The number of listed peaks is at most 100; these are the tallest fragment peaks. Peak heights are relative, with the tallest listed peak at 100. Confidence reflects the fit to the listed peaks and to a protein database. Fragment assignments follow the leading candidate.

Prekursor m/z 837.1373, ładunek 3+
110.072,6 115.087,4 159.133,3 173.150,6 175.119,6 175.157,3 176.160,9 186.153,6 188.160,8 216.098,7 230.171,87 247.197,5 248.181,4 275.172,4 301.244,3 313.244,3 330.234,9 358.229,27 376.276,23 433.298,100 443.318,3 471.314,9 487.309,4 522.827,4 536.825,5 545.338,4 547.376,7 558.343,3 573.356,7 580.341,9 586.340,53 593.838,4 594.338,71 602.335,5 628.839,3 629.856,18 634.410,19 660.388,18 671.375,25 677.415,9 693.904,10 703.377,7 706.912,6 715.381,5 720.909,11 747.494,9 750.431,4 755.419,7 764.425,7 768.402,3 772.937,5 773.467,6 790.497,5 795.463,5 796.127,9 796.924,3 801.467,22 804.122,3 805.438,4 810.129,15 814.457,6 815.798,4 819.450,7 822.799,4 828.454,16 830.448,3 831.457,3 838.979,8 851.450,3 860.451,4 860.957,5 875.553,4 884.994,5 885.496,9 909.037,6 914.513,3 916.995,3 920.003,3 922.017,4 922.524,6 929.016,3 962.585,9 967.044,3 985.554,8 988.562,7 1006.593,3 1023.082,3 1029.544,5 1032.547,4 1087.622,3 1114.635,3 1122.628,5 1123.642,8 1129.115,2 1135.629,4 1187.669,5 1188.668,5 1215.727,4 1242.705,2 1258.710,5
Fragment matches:
* 216.098 = internal SQ
* 230.171 = whole tag
* 330.234 = a1
* 358.229 = b1
* 376.276 = y1
* 433.298 = y2
* 443.318 = a2
* 471.314 = b2
* 487.309 = internal EK(tmt)
* 536.825 = b5(2+)
* 558.343 = a3
* 573.356 = y3-17
* 586.340 = b3
* 594.338 = b6(2+)
* 602.335 = internal DEK(tmt)
* 629.856 = b7(2+)
* 660.388 = y4-17
* 677.415 = y4
* 703.377 = b8(2+)
* 715.381 = b4
* 773.467 = y5-17
* 790.497 = y5
* 815.798 = parent-64(3+)
* 831.457 = parent-17(3+)
* 851.450 = b11-18(2+)
* 860.451 = b11(2+)
* 860.957 = b11(2+) M+1
* 916.995 = b12(2+)
* 988.562 = y7-17
* 1187.669 = b6
* 1188.668 = b6 M+1
* 1258.710 = b7
Proposed sequence: (tmt)-QLDEK(tmt)DAM(ox)VSQLSR(cit)GK(tmt) 0.90
Mods: a TMT 6/10/11-plex tag on the N-terminus, a TMT 6/10/11-plex tag on K5, oxidation on M8, citrullination on R14 and a TMT 6/10/11-plex tag on K16 | Chemical formula: C98[13C]12H188N25[15N]3O35S | Calculated mass: 2508.3826 Da | Mass error: +3.0 ppm | Bond coverage: 12 of 15 | Organism: Mus musculus | Neutral mass: 2508.390 Da | Order taken from the database: V9-Q11, S13-R14

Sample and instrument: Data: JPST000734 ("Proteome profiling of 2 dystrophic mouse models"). Species sampled: Mus musculus. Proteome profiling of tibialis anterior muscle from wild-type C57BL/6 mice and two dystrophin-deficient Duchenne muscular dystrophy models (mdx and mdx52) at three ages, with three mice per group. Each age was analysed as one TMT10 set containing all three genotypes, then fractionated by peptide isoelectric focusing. Sample conditions: strain: C57BL/6 background; material: tibialis anterior muscle; health: mixed: healthy and Duchenne muscular dystrophy models; time: 16 weeks of age; multiplexed genotypes: wild type, mdx, mdx52 (3 mice each); fraction: IEF fraction 54. Proteins were proteolysed with trypsin. The spectra come from Q Exactive, and fragmentation was by HCD.